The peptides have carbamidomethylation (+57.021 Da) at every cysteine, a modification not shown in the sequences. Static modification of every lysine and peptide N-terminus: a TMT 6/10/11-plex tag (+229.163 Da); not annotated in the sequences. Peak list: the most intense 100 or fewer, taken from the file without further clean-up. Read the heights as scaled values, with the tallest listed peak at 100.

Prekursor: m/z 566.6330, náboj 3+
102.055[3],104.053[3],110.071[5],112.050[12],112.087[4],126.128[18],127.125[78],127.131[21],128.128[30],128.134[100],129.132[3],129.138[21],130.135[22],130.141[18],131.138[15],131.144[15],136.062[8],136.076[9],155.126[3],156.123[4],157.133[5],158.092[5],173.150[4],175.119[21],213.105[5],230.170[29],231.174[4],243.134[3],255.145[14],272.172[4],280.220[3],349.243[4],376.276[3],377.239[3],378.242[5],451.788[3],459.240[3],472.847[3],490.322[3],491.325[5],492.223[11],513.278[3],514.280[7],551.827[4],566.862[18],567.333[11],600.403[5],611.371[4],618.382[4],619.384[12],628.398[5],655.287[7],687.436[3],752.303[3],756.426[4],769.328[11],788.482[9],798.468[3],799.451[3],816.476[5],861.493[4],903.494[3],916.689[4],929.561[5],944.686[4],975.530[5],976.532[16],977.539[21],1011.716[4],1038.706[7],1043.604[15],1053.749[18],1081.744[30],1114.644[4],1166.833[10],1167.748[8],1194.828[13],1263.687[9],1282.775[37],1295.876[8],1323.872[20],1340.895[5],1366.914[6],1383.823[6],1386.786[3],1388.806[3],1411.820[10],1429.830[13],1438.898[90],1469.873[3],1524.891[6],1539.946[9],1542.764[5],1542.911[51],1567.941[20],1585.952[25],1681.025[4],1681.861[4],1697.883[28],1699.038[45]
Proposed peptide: RLESTLNYGMER
Probability correct: 90%
Lower-ranked matches: nothing close
Mods: only the fixed ones | Chemical formula: C69[13C]4H121N20[15N]O23S | Share of listed intensity explained: 44% | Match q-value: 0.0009 | Order not fixed by the main ion series: R1-E3, S4-T5, M10-E11
Assignments: immonium E = 102.055; immonium M = 104.053; immonium R-NH3 = 112.087; reporter ion = 126.128; reporter ion = 127.125; reporter ion = 127.131; reporter ion = 128.128; reporter ion = 128.134; reporter ion = 129.132; reporter ion = 129.138; reporter ion = 130.135; reporter ion = 130.141; reporter ion = 131.138; reporter ion = 131.144; immonium Y = 136.076; y1-NH3 = 158.092; y1 = 175.119; tag ion = 230.170; tag ion M+1 = 231.174; y4 = 492.223; a3 = 600.403; b3-NH3 = 611.371; b3 = 628.398; y5 = 655.287; y6-NH3 = 752.303; y6 = 769.328; a5 = 788.482; b5-H2O = 798.468; b5-NH3 = 799.451; b5 = 816.476; b6 = 929.561; b7 = 1043.604; b9 = 1263.687; precursor = 1697.883

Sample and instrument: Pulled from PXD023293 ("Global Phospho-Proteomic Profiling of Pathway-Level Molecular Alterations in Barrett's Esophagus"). The sample under study is from Homo sapiens. Recorded for this sample: material: esophageal biopsy; multiplexed: Barrett's esophagus, paired adjacent normal and non-Barrett's control biopsies. The peptides come from proteins digested with trypsin. Source instrument: Q Exactive HF-X. Peaks come from MaxQuant's processed lists, in which most multiply charged fragments are given as 1+.